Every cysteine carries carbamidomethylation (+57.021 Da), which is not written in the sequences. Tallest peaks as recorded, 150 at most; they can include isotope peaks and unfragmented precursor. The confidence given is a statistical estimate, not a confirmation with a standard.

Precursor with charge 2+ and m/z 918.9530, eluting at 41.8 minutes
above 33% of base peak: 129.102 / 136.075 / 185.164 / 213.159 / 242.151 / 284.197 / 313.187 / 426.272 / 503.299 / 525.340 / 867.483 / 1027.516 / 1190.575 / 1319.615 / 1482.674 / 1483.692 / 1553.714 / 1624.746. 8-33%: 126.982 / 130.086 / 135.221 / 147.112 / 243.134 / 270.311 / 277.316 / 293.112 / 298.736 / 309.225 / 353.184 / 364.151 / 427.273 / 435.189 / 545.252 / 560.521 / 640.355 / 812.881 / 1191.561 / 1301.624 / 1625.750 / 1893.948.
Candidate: LVAAYEYCNLHGLWK
Match confidence: probable
Formula: C86H125N21O22S
Theoretical neutral mass: 1835.9029 Da
Matched intensity: 67%
Cleavages seen: 10 of 14
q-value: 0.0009
Protein: Putative superoxide reductase (HMP0721_1220, E6MGT7)
Order taken from the database: L1-V2, N9-L10, G12-W14
Labelled peaks: 129.102 -> y1-H2O, 130.086 -> y1-NH3, 136.075 -> Y immonium, 147.112 -> y1, 185.164 -> a2, 213.159 -> b2, 242.151 -> int. VAA, 284.197 -> b3, 293.112 -> int. YE, 364.151 -> int. AYE, 435.189 -> int. AAYE, 503.299 -> y4, 640.355 -> y5, 812.881 -> y13 2+, 867.483 -> y7, 1027.516 -> y8, 1190.575 -> y9, 1319.615 -> y10, 1482.674 -> y11, 1553.714 -> y12, 1624.746 -> y13, 1625.750 -> y13 isotope

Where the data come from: The study covers Anaerostipes caccae and Pseudoramibacter alactolyticus. Recorded for this sample: material: cells; time: mid-exponential phase. Digestion was done with trypsin. The mass spectrometer used was Q Exactive, with HCD as the fragmentation method.